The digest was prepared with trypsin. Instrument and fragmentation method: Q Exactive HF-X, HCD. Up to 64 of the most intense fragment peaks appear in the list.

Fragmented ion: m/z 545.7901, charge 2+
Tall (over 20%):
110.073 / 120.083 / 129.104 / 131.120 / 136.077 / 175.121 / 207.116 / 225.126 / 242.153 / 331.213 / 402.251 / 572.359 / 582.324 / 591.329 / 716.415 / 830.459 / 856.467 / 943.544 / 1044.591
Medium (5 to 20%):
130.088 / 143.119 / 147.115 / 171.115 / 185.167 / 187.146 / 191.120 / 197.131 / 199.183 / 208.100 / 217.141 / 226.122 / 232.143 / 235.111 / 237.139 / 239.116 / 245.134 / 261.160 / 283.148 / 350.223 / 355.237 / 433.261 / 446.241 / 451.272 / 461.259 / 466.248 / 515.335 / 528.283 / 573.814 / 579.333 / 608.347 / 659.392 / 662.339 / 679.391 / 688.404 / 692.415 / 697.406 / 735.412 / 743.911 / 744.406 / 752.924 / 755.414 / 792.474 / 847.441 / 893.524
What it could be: {"AYTFNAYLK": "99%"}
Molecular formula: C53H75N11O14; Share of listed intensity explained: 28%; Backbone bonds with an ion: 4 of 8; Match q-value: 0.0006
Fragment matches:
- F immonium, 120.083
- y1-H2O, 129.104
- y1-NH3, 130.088
- Y immonium, 136.077
- y1, 147.115
- a2, 207.116
- b2, 235.111
- y5, 608.347
- y6, 755.414
- y7, 856.467
Likely also present: LQLVHTLNGSGLAVGR (3+), giving y1 175.121, y2 232.143, b2 242.153, y3 331.213, b3 355.237, y4 402.251, y5 515.335, y6 572.359, y7 659.392, b6 692.415, y8 716.415, y9 830.459, y10 943.544, y11 1044.591